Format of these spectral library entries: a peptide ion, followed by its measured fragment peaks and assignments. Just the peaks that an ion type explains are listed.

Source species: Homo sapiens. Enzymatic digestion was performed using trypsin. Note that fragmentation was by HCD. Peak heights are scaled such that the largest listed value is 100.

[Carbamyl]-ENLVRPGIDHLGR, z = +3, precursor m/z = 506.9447
• 145.061=33 (a1)
• 155.082=6 (int(PG))
• 157.109=6 (y1-H2O)
• 173.056=63 (b1)
• 175.119=28 (y1)
• 200.140=13 (int(NL-CO))
• 223.156=4 (int(HL-CO))
• 228.134=6 (int(NL))
• 232.141=25 (y2)
• 241.646=24 (y4²⁺)
• 251.150=8 (int(HL))
• 253.094=6 (int(DH))
• 256.177=7 (int(VR))
• 270.072=4 (b2-NH3)
• 287.099=26 (b2)
• 299.159=14 (y5²⁺)
• 345.225=49 (y3)
• 369.261=5 (int(LVR))
• 383.192=5 (int(PGID))
• 400.183=4 (b3)
• 411.579=6 (y11³⁺)
• 432.738=17 (y8²⁺)
• 482.284=82 (y4)
• 501.780=11 (y9-H2O²⁺)
• 502.276=21 (y9-NH3²⁺)
• 510.789=31 (y9²⁺)
• 551.318=6 (y10-H2O²⁺)
• 560.324=80 (y10²⁺)
• 597.311=27 (y5)
• 607.859=4 (y11-H2O²⁺)
• 608.355=7 (y11-NH3²⁺)
• 616.865=54 (y11²⁺)
• 655.350=4 (b5)
• 664.880=6 (y12-H2O²⁺)
• 665.375=32 (y12-NH3²⁺)
• 673.887=100 (y12²⁺)
• 767.413=6 (y7)
• 792.402=4 (b7-NH3)
• 846.457=6 (y8-H2O)
• 864.471=45 (y8)
• 1020.515=12 (b9-NH3)
• 1037.539=11 (b9)
Est. probability: 99%